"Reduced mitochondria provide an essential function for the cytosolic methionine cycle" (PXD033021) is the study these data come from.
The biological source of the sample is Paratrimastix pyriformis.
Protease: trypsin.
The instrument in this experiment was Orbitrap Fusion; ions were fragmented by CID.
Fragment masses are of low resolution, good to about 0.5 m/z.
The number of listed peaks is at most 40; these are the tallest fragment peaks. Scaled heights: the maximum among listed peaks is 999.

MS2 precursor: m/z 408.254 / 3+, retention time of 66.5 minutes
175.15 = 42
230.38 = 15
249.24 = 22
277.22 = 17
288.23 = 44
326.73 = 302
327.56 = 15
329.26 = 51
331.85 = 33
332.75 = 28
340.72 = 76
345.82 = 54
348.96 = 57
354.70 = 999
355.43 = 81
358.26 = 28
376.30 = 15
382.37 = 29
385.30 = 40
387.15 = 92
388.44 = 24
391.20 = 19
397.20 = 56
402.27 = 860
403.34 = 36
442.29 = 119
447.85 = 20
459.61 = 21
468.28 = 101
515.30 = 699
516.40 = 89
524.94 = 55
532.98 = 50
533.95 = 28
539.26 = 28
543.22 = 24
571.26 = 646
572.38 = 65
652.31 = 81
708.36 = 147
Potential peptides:
1. (tmt)-VIEHINLR | almost certain
Mods: a TMT 6/10/11-plex tag on the N-terminus
Elemental formula: C52[13C]4H96N15[15N]O14
Calculated monoisotopic mass: 1221.7396 Da
Share of listed intensity explained: 83%
Bond coverage: 7 of 7
Taxon: Paratrimastix pyriformis
Observed mass: 1221.740 Da
Residues whose order the peaks leave open: none
Fragment ions: 175.15 y1; 288.23 y2; 326.73 y5++; 329.26 b1; 354.70 b4++; 402.27 y3; 403.34 y3 isotope; 442.29 b2; 468.28 b6++; 515.30 y4; 516.40 y4 isotope; 524.94 b7++; 571.26 b3; 572.38 b3 isotope; 652.31 y5; 708.36 b4